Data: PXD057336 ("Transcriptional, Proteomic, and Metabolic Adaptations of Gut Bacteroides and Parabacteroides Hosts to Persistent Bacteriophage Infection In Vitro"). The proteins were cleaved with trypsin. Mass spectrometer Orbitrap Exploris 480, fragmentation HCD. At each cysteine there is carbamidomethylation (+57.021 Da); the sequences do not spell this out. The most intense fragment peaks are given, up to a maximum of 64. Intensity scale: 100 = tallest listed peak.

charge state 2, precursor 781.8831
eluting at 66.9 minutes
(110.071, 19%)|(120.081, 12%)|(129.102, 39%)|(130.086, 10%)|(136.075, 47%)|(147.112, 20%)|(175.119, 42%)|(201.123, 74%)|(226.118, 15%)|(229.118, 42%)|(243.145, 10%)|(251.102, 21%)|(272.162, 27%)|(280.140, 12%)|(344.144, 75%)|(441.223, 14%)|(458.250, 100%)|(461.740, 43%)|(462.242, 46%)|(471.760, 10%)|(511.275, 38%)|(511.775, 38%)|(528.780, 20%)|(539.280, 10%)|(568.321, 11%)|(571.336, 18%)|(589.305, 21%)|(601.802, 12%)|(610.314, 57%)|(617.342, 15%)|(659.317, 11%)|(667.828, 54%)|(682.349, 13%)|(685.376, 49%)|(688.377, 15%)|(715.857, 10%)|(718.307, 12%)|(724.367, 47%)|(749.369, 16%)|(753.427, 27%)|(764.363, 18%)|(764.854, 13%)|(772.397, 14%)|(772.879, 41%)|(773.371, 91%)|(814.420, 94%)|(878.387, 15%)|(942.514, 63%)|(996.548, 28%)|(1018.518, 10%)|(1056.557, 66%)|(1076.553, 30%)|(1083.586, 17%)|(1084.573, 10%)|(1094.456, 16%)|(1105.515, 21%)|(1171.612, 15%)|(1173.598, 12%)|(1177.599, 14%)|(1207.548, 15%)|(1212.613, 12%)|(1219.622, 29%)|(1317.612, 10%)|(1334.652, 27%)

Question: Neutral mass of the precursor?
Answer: In daltons, 1561.752, from (m/z − 1.00728) × 2.

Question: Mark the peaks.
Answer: y1+ at 175.119 | y3+ at 458.250 | y4+ at 571.336 | y5+ at 685.376 | y6+ at 814.420 | y7+ at 942.514 | y7++ at 471.760 | y8+ at 1056.557 | y8++ at 528.780 | y9+ at 1219.622 | y9++ at 610.314 | y10+ at 1334.652 | y10++ at 667.828 | y11++ at 724.367 | b2+ at 229.118 | b3+ at 344.144 | b7+ at 878.387 | b9+ at 1105.515 | y3-NH3+ at 441.223 | y9-NH3++ at 601.802 | y10-NH3+ at 1317.612 | y10-NH3++ at 659.317 | y11-NH3++ at 715.857 | a2+ at 201.123 | precursor-H2O++ at 772.879 | precursor-NH3++ at 773.371 | int. NK at 243.145 | immonium Y at 136.075

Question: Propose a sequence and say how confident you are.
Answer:
1. DLDYNKENLPWR: 0.99